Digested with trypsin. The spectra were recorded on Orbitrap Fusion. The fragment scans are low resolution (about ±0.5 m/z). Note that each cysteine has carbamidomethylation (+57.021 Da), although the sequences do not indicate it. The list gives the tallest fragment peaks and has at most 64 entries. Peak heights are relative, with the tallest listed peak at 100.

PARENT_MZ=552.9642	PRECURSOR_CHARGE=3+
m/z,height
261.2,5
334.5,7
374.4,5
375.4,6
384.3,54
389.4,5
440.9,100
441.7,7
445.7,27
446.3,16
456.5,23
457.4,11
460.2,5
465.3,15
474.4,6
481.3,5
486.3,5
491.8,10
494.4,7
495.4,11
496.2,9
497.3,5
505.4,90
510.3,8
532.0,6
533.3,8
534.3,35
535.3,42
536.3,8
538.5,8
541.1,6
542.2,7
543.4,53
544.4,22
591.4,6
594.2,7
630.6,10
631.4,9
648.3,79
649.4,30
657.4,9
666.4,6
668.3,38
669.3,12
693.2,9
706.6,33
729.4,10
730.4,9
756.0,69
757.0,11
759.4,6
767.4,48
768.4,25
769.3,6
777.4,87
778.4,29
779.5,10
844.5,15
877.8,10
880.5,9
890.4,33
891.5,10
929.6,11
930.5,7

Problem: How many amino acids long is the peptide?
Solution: Residues: 15.

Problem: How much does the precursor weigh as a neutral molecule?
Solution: Taking the proton mass 1.00728 off the m/z and then multiplying by 3 gives 1655.871 Da.

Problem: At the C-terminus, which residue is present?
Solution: Lysine, K.

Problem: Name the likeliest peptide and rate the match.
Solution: HVVFGQVLEGMDVVK (confident, 99%)

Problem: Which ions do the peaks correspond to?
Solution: b7++ (384.3), y7++ (389.4), b8++ (440.9), y8++ (445.7), y4 (460.2), y9-H2O++ (486.3), y9++ (495.4), b9++ (505.4), y5 (591.4), y6 (648.3), y6 13C (649.4), b6 (668.3), b6 13C (669.3), b13++ (706.6), b14++ (756.0), y7-H2O (759.4), b7 (767.4), b7 13C (768.4), y7 (777.4), y7 13C (778.4), b8 (880.5), y8 (890.4), y8 13C (891.5)